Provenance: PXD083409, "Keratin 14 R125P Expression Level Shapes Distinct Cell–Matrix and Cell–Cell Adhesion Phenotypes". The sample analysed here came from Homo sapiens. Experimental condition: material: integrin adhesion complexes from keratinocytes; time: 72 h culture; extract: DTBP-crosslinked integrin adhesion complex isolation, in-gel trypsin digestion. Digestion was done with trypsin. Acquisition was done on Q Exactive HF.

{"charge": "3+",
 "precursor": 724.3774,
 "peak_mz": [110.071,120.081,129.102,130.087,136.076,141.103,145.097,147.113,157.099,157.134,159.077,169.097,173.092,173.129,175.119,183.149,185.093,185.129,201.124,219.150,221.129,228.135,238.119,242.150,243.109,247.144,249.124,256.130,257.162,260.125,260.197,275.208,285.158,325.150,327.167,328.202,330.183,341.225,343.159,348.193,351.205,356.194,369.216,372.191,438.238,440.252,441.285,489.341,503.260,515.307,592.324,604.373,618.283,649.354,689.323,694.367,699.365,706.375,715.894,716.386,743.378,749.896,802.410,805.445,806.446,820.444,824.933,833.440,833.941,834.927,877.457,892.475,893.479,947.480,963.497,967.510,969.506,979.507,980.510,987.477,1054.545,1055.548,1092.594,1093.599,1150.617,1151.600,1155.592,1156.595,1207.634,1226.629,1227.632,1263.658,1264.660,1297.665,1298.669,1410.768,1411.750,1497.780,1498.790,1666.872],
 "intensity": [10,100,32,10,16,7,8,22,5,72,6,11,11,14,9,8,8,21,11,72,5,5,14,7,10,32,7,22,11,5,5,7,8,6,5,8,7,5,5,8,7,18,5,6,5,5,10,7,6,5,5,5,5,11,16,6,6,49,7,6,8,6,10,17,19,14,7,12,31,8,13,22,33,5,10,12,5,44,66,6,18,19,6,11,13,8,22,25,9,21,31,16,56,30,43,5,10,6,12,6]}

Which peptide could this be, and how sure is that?
* VFTASPASIAATSFSEDTLKK (prob. 99%)

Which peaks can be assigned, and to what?
immonium F = 120.081 | a2+ = 219.150 | y12+ isotope = 1298.669 | y1-H2O+ = 129.102 | b2+ = 247.144 | y11+ isotope = 1227.632 | y12+ = 1297.665 | y10+ isotope = 1156.595 | y1+ = 147.113 | y10+ = 1155.592 | internal ASP = 256.130 | y11+ = 1226.629 | y9+ isotope = 1055.548 | y9+ = 1054.545 | y7+ = 820.444 | internal ASP-H2O = 238.119 | y8+ = 967.510 | y16++ = 833.440 | y1-NH3+ = 130.087 | b3+ = 348.193 | b8-H2O+ = 743.378 | y2+ = 275.208 | b3-H2O+ = 330.183 | y16-NH3++ = 824.933 | y4+ = 489.341 | y14+ = 1497.780 | y6-NH3+ = 716.386 | internal PASIA = 440.252 | internal PASI = 369.216 | internal ASPA = 327.167 | internal SPAS = 343.159 | internal TAS = 260.125 | y5+ = 604.373

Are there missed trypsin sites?
The chain stayed uncut after K20, which makes 1.

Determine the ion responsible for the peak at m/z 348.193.
The ion observed at m/z 348.193 is b3+. It represents the first 3 residues (VFT), charge 1+.

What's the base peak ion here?
That peak, m/z 120.081, is immonium F: the immonium ion of phenylalanine.